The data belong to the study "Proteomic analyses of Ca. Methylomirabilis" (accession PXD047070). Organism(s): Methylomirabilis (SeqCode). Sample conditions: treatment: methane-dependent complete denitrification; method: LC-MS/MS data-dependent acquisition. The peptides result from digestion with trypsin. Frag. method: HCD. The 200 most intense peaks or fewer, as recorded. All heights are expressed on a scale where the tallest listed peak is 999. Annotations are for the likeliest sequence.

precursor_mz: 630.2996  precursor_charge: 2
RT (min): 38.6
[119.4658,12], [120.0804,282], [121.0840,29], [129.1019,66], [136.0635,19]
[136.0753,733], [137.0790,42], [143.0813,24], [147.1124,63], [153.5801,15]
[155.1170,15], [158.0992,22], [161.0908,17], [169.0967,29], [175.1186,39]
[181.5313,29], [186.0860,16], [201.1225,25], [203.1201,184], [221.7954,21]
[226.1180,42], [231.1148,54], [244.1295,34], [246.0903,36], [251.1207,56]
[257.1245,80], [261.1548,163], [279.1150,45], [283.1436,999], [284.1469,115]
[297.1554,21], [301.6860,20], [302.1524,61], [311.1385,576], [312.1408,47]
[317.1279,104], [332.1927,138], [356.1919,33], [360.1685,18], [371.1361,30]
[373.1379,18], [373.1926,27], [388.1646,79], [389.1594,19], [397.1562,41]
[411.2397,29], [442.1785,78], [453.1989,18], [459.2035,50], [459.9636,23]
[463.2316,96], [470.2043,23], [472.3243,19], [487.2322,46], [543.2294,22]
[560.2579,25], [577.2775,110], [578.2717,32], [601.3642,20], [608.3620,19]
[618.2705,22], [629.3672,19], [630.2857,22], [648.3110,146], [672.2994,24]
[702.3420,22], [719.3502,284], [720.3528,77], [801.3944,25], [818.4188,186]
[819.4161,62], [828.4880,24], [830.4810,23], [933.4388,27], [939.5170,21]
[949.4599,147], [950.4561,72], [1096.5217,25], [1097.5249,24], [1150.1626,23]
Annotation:
147.1124 → y1 +K
261.1548 → y2 +N
332.1927 → y3 +A
463.2316 → y4 +M
577.2775 → y5 +N
648.3110 → y6 +A
719.3502 → y7 +A
818.4188 → y8 +V
949.4599 → y9 +M
1096.5217 → y10 +F
311.1385 → b2 +YF
442.1785 → b3 +M
129.1019 → y1-H2O
244.1295 → y2-NH3
801.3944 → y8-NH3
283.1436 → a2
143.0813 → int(AA)
186.0860 → int(AN)
203.1201 → int(MV-CO)
231.1148 → int(MV)
246.0903 → int(NM)
251.1207 → int(FM-CO)
257.1245 → int(AAN)
279.1150 → int(FM)
302.1524 → int(MVA)
317.1279 → int(ANM)
356.1919 → int(VAAN)
373.1926 → int(MVAA)
388.1646 → int(AANM)
120.0804 → imm. F
136.0753 → imm. Y
121.0840 → imm. F iso1
137.0790 → imm. Y iso1
284.1469 → a2 iso1
312.1408 → b2 iso1
720.3528 → y7 iso1
819.4161 → y8 iso1
950.4561 → y9 iso1
1097.5249 → y10 iso1
ID: YFMVAANMANK (very strong)
Calculated mass: 1258.5839 Da
Error: +0.6 ppm
Cleavages seen: 10 of 10
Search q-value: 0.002
Measured neutral mass: 1258.585 Da
Residues whose order the peaks leave open: none